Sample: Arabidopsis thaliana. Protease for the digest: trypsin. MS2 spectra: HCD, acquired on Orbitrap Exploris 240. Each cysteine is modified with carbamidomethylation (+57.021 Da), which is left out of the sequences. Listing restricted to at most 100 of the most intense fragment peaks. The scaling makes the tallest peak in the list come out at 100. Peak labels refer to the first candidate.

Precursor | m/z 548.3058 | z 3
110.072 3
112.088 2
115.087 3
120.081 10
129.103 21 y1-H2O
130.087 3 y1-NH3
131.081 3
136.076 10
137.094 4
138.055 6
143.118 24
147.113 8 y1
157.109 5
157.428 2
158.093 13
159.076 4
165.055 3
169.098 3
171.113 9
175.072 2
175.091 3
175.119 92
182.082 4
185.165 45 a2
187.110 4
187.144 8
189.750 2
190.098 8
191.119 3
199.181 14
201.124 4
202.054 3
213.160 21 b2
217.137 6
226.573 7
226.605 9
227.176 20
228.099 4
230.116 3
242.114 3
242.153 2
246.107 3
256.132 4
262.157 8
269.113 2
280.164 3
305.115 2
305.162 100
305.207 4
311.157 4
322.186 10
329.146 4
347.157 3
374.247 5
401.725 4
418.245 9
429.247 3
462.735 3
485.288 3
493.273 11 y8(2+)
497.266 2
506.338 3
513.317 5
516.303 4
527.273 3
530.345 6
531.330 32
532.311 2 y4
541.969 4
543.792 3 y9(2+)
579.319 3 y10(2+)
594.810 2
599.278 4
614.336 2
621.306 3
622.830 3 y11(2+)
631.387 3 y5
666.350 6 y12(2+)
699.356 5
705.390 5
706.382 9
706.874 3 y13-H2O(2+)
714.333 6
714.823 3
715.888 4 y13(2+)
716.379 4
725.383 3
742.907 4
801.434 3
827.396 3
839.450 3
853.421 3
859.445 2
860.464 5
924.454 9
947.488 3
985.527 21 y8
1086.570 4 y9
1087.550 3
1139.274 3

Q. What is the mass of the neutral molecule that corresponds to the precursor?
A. Applying (m/z − 1.00728) × 3 yields 1641.896 Da.

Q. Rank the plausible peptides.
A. LVVSSATPQEVEQKK (very strong)

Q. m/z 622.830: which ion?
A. What appears at m/z 622.830 is y11(2+), namely the last 11 residues (SATPQEVEQKK), charge 2+.

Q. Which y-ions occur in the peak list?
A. y1, y4, y5, y8, y9, y10, y11, y12 and y13.

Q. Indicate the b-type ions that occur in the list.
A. b2.